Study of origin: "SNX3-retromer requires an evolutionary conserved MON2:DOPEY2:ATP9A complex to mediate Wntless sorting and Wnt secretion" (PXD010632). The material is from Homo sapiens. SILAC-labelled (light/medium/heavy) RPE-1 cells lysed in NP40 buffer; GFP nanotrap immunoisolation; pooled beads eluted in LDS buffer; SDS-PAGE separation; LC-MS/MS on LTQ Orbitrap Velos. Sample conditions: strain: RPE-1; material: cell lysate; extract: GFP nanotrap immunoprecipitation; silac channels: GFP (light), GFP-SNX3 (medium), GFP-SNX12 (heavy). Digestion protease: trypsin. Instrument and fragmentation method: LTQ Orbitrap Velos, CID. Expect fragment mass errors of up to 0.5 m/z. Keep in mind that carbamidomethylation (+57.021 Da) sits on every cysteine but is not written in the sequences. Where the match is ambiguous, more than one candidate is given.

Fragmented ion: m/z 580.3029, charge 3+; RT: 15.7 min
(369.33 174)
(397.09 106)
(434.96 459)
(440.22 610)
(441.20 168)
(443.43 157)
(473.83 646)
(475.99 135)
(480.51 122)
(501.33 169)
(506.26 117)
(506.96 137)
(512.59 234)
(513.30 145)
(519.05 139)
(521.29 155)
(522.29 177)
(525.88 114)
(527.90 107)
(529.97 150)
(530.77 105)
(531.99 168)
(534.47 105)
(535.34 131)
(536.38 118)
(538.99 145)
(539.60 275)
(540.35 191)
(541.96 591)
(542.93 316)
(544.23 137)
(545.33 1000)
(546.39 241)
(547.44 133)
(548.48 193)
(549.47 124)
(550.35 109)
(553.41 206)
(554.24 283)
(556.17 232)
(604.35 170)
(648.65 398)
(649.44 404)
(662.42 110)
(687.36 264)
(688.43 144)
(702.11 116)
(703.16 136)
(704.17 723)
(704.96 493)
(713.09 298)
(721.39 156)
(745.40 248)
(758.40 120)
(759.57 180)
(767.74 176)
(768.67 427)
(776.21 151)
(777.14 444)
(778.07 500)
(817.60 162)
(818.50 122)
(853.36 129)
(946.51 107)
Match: NAEQYK(+4.03)DQADK(+4.03)ASTR(+6.02) 99%
Precursor error: +2.3 ppm | Matched intensity: 16% | Bonds covered: 8 of 14 | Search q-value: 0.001 | Protein: Myosin-9 (MYH9, P35579) | Protein positions: 1857-1871 | Species: Homo sapiens | Order not fixed by the main ion series: N1-E3, Y5-K6, D10-K11, S13-R15
Peak annotations:
369.33,y3
440.22,y4
687.36,y6
758.40,y7
501.33,y9 2+
648.65,y11 2+
713.09,y12 2+
853.36,b7
441.20,y4 13C
688.43,y6 13C